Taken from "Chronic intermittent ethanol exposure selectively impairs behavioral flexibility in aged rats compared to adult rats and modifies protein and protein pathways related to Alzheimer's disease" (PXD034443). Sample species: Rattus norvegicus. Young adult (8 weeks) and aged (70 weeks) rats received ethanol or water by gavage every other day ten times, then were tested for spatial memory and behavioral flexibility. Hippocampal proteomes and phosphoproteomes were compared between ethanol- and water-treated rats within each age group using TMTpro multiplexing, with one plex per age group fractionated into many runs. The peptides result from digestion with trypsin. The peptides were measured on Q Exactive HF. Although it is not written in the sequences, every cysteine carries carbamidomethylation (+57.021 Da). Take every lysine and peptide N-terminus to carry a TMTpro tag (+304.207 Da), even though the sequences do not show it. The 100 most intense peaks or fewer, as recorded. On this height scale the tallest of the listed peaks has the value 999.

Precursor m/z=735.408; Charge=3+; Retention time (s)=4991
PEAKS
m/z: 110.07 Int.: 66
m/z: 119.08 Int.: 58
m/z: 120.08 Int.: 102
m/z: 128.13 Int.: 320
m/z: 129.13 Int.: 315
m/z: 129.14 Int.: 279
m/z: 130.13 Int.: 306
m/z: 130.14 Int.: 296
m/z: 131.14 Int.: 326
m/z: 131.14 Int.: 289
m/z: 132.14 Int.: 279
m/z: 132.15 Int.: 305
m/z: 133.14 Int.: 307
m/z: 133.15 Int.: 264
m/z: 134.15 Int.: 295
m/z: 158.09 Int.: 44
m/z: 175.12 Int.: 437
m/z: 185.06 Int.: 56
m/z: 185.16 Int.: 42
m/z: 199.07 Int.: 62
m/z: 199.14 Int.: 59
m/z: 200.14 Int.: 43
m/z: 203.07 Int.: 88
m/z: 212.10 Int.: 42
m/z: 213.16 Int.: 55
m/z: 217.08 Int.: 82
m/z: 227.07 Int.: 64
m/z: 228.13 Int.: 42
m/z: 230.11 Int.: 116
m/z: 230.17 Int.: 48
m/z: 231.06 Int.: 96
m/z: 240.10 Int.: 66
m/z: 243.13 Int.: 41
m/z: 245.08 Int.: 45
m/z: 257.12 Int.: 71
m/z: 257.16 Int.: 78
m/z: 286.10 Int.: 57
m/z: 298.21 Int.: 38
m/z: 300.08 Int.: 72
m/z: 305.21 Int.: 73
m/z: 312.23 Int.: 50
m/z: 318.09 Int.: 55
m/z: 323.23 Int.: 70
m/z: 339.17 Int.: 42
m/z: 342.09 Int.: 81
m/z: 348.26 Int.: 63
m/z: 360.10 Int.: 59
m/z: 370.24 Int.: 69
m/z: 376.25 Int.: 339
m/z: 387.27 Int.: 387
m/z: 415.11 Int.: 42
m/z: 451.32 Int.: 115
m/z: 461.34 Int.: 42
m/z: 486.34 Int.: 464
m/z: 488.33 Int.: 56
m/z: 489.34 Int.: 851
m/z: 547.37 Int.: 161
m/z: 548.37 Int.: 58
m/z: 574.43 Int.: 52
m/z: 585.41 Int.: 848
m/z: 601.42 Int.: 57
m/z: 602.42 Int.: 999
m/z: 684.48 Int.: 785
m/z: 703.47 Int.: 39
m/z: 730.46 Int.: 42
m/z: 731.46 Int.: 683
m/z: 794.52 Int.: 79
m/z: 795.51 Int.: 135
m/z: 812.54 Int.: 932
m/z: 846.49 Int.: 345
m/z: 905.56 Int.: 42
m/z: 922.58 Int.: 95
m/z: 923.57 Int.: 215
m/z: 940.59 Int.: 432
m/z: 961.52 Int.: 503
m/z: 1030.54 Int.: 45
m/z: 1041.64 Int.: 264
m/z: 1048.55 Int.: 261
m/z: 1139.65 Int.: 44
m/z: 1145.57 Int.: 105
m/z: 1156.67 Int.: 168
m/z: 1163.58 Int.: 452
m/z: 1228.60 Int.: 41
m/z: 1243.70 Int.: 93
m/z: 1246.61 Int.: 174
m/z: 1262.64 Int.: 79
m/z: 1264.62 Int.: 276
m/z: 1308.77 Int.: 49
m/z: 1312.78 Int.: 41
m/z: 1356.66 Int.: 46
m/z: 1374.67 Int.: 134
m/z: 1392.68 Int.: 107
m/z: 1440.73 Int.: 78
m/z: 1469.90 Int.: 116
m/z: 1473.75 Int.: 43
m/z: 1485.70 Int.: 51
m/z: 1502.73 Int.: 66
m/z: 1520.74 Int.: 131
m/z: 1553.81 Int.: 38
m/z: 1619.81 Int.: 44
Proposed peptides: {"ALLEDDSDTQQVVVLVR": "secure"}
Modifications: only the fixed ones; Formula: C89[13C]7H163N23[15N]2O33; Share of listed intensity explained: 90%; Backbone bonds with an ion: 15 of 16; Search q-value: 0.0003; Measured neutral mass: 2203.202 Da; Stretches of unproven order: L15-V16
Peak identities: {"128.13": "tag reporter", "129.13": "tag reporter", "129.14": "tag reporter", "130.13": "tag reporter", "130.14": "tag reporter", "131.14": "tag reporter", "131.14": "tag reporter", "132.14": "tag reporter", "132.15": "tag reporter", "133.14": "tag reporter", "133.15": "tag reporter", "134.15": "tag reporter", "158.09": "y(1)-NH3", "175.12": "y(1)", "185.06": "DS-H2O internal", "185.16": "VL-CO internal", "199.07": "DT-H2O internal", "199.14": "VV internal", "200.14": "QV-CO internal", "203.07": "DS internal", "212.10": "TQ-H2O internal", "213.16": "VL internal", "217.08": "DT internal", "227.07": "ED-H2O internal", "228.13": "QV internal", "230.11": "TQ internal", "231.06": "DD internal", "243.13": "LE internal", "245.08": "ED internal", "257.12": "QQ internal", "257.16": "y(2)-NH3", "298.21": "VVV internal", "300.08": "DDS-H2O internal", "305.21": "whole tag", "312.23": "VVL internal", "318.09": "DDS internal", "342.09": "EDD-H2O internal", "348.26": "a(1)", "360.10": "EDD internal", "370.24": "y(3)-NH3", "376.25": "b(1)", "387.27": "y(3)", "461.34": "a(2)", "486.34": "y(4)", "489.34": "b(2)", "574.43": "a(3)", "585.41": "y(5)", "602.42": "b(3)", "684.48": "y(6)", "703.47": "a(4)", "731.46": "b(4)", "795.51": "y(7)-NH3", "812.54": "y(7)", "846.49": "b(5)", "923.57": "y(8)-NH3", "940.59": "y(8)", "961.52": "b(6)", "1030.54": "b(7)-H2O", "1041.64": "y(9)", "1048.55": "b(7)", "1139.65": "y(10)-NH3", "1145.57": "b(8)-H2O", "1156.67": "y(10)", "1163.58": "b(8)", "1243.70": "y(11)", "1246.61": "b(9)-H2O", "1264.62": "b(9)", "1374.67": "b(10)-H2O", "1392.68": "b(10)", "1473.75": "y(13)", "1502.73": "b(11)-H2O", "1520.74": "b(11)", "1619.81": "b(12)"}